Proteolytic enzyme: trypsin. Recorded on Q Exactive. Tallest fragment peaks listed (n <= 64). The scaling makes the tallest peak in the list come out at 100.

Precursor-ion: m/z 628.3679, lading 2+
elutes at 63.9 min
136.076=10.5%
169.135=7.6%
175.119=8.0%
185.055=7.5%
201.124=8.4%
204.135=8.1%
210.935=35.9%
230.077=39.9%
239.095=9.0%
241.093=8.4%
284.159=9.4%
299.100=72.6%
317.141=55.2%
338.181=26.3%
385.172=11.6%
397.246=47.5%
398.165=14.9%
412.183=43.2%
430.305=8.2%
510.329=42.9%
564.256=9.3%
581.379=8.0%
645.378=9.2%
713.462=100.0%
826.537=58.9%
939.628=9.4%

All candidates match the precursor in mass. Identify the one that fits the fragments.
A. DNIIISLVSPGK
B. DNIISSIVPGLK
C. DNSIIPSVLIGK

C. Count of matched b and y ions: 2 for A, 2 for B and 6 for C.

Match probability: 99%
Ion assignments: y2 (204.135) | y4 (430.305) | y7 (713.462) | y8 (826.537) | y9 (939.628) | b2 (230.077) | b3-H2O (299.100) | b4-H2O (412.183) | internal SI (201.124) | internal PSV (284.159) | internal IPSV (397.246) | internal PSVLI (510.329)